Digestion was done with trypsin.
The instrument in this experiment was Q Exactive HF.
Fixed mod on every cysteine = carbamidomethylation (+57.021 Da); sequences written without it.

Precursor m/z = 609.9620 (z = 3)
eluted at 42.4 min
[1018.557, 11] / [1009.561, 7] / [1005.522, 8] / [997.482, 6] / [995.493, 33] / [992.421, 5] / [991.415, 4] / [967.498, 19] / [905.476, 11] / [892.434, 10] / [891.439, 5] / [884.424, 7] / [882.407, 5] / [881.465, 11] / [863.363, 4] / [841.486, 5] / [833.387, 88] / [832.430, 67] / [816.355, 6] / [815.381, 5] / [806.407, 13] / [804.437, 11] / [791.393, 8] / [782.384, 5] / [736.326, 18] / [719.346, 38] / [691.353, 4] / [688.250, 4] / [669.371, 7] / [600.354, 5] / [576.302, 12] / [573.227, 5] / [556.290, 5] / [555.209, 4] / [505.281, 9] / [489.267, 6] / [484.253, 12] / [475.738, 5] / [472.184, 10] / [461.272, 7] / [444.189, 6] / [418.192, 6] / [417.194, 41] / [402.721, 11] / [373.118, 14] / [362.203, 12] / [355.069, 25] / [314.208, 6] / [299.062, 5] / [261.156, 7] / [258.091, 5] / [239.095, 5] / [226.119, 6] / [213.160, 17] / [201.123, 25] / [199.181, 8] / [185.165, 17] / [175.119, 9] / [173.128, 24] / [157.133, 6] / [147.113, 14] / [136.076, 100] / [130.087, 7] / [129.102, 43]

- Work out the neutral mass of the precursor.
  1826.864 Da, obtained as 3 × (m/z − 1.00728).

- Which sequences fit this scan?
  1) YGNRVELYPCDVTNK, very strong, 99%

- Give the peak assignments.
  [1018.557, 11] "?" / [1009.561, 7] "?" / [1005.522, 8] "?" / [997.482, 6] "?" / [995.493, 33] "b8" / [992.421, 5] "?" / [991.415, 4] "?" / [967.498, 19] "a8" / [905.476, 11] "?" / [892.434, 10] "?" / [891.439, 5] "?" / [884.424, 7] "?" / [882.407, 5] "?" / [881.465, 11] "?" / [863.363, 4] "?" / [841.486, 5] "?" / [833.387, 88] "y7" / [832.430, 67] "b7" / [816.355, 6] "y7-NH3" / [815.381, 5] "?" / [806.407, 13] "?" / [804.437, 11] "a7" / [791.393, 8] "?" / [782.384, 5] "?" / [736.326, 18] "y6" / [719.346, 38] "b6" / [691.353, 4] "a6" / [688.250, 4] "?" / [669.371, 7] "?" / [600.354, 5] "?" / [576.302, 12] "y5" / [573.227, 5] "?" / [556.290, 5] "?" / [555.209, 4] "?" / [505.281, 9] "?" / [489.267, 6] "?" / [484.253, 12] "?" / [475.738, 5] "?" / [472.184, 10] "int(PCDV)" / [461.272, 7] "y4" / [444.189, 6] "?" / [418.192, 6] "?" / [417.194, 41] "y7^2" / [402.721, 11] "?" / [373.118, 14] "int(PCD)" / [362.203, 12] "y3" / [355.069, 25] "?" / [314.208, 6] "?" / [299.062, 5] "?" / [261.156, 7] "y2" / [258.091, 5] "int(PC)" / [239.095, 5] "?" / [226.119, 6] "?" / [213.160, 17] "?" / [201.123, 25] "int(VT)" / [199.181, 8] "?" / [185.165, 17] "?" / [175.119, 9] "?" / [173.128, 24] "int(VT-CO)" / [157.133, 6] "?" / [147.113, 14] "y1" / [136.076, 100] "imm(Y)" / [130.087, 7] "y1-NH3" / [129.102, 43] "y1-H2O"

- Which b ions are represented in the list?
  b6, b7 and b8.

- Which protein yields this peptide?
  Uncharacterized protein (A0A7M7PW38), residues 54 to 68.